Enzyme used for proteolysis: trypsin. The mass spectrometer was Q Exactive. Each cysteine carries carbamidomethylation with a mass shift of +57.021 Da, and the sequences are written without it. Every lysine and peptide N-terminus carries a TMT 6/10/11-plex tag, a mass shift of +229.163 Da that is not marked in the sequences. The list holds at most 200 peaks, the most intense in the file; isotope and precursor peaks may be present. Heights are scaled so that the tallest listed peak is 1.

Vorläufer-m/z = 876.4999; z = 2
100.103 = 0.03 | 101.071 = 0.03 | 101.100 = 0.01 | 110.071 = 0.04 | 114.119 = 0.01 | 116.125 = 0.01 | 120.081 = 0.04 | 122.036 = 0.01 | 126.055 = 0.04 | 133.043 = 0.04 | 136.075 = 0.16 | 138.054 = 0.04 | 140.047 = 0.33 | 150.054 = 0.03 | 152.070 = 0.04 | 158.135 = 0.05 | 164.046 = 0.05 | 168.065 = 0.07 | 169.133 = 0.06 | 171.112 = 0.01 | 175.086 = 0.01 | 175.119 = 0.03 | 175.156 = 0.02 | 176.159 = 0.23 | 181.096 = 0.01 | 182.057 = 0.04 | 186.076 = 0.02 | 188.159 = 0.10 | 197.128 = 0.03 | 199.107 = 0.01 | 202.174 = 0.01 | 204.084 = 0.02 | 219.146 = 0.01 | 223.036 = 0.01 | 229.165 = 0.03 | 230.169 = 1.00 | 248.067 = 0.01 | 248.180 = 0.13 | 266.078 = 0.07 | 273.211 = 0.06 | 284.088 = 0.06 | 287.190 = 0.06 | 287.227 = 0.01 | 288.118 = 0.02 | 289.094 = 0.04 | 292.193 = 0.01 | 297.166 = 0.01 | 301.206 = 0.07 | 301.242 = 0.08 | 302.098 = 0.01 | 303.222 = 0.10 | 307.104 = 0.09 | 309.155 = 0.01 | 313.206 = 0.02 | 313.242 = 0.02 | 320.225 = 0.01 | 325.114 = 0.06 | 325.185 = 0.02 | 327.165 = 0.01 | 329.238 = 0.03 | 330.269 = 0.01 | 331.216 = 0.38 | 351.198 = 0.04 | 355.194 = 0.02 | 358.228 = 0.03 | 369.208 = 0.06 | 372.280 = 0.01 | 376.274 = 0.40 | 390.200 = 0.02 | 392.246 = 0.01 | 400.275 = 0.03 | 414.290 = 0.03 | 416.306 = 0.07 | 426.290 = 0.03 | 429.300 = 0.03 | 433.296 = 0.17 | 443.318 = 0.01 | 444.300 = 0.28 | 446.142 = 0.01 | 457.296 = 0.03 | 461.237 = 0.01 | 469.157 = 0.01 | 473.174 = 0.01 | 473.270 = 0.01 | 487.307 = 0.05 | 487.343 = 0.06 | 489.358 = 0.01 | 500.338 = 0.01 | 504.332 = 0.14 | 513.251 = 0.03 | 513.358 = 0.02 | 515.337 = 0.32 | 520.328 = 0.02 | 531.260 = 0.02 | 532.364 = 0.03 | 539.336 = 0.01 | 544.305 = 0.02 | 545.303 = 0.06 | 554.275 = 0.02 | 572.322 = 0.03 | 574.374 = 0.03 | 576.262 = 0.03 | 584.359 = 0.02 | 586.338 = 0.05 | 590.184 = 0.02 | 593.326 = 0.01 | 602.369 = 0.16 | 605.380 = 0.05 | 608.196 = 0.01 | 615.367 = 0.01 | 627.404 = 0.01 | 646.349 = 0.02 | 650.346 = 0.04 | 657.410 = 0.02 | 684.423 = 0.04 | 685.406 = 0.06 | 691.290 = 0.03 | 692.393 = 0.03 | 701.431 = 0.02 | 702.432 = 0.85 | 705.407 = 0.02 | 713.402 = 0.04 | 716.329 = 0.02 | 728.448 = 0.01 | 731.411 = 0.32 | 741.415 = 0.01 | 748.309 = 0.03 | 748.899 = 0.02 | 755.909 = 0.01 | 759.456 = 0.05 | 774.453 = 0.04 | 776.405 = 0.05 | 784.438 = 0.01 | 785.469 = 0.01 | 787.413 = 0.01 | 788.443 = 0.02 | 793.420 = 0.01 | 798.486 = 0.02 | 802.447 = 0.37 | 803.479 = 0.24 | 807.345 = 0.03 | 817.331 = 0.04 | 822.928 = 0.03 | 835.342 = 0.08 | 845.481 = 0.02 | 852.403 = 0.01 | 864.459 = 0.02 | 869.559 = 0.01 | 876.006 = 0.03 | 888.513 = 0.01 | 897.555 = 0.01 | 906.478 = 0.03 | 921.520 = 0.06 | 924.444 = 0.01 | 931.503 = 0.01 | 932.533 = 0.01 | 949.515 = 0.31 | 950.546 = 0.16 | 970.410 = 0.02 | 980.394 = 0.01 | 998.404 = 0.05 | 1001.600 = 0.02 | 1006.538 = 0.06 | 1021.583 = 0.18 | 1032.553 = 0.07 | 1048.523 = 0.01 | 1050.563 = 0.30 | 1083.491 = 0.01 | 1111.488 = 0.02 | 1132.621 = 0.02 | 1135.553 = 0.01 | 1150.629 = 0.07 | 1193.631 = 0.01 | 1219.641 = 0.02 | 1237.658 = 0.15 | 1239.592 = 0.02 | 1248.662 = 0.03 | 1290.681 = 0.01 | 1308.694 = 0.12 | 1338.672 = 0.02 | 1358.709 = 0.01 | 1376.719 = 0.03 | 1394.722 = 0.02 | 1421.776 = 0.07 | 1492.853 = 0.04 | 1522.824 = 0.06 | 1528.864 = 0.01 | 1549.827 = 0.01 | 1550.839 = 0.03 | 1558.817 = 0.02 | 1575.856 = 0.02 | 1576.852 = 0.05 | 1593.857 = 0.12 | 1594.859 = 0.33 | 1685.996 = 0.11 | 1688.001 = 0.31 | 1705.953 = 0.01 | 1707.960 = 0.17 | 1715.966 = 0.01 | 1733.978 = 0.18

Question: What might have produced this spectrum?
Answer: TLASEAFTPTQK - firm, 99%

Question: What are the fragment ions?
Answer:
- imm(Q), 101.071
- imm(F), 120.081
- int. TP-28, 171.112
- int. TP-18, 181.096
- int. TP, 199.107
- intact tag, 230.169
- int. ASE, 288.118
- a_1, 303.222
- int. PTQ-18, 309.155
- int. PTQ, 327.165
- b_1, 331.216
- y_1, 376.274
- a_2, 416.306
- b_2-18, 426.290
- b_2, 444.300
- y_2-17, 487.307
- a_3, 487.343
- y_2, 504.332
- b_3, 515.337
- a_4, 574.374
- b_4-18, 584.359
- b_4, 602.369
- y_3, 605.380
- y_4-18, 684.423
- y_4-17, 685.406
- y_4, 702.432
- b_5-18, 713.402
- b_5, 731.411
- a_6, 774.453
- b_6-18, 784.438
- y_5-18, 785.469
- b_6, 802.447
- y_5, 803.479
- a_7, 921.520
- b_7-18, 931.503
- y_6-18, 932.533
- b_7, 949.515
- y_6, 950.546
- y_7, 1021.583
- b_8-18, 1032.553
- b_8, 1050.563
- y_8-18, 1132.621
- y_8, 1150.629
- y_9-18, 1219.641
- y_9, 1237.658
- b_10, 1248.662
- y_10-18, 1290.681
- y_10, 1308.694
- b_11-18, 1358.709
- b_11, 1376.719
- y_11, 1421.776

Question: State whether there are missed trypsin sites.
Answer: None were missed.

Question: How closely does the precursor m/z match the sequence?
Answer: Since the calculated m/z is 876.5008, the error works out to -1.1 ppm.

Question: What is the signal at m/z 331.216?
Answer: It is b_1 at m/z 331.216: the first residue (T), charge 1+.